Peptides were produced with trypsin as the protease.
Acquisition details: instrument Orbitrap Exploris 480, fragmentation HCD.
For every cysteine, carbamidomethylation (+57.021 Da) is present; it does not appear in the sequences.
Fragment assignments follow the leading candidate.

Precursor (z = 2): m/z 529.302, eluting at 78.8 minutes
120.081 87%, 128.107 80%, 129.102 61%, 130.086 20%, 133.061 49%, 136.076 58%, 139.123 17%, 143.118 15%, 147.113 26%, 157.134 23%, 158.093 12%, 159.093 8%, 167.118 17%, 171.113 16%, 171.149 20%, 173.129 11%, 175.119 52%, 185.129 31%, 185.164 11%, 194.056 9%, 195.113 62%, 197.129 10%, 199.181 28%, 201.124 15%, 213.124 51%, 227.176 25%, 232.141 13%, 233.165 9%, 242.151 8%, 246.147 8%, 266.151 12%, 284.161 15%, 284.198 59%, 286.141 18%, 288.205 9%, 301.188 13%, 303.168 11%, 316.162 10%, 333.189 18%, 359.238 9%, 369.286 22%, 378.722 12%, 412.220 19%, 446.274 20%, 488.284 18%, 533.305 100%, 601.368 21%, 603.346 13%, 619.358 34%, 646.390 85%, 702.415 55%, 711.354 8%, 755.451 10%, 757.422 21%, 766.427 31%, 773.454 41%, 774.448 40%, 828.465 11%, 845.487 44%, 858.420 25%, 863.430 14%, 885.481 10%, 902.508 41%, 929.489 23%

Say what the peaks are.
128.107: a1
158.093: y1-NH3
173.129: internal-LS-CO
175.119: y1
185.129: a2
195.113: b2-H2O
201.124: internal-LS
213.124: b2
232.141: y2
242.151: internal-QL
266.151: b3-H2O
284.161: b3
316.162: y3-NH3
333.189: y3
378.722: y7-H2O++
412.220: b4
446.274: y4
533.305: y5
646.390: y6
757.422: y7-NH3
774.448: y7
828.465: y8-NH3
845.487: y8
885.481: y9-NH3
902.508: y9

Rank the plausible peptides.
#1 [+42.0106]-LGAQLSLTGR, probability 0.90

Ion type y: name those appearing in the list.
y1, y2, y3, y4, y5, y6, y7, y8 and y9.

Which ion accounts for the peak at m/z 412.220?
Ion b4 is the peak at m/z 412.220: the first 4 residues (LGAQ), charge 1+.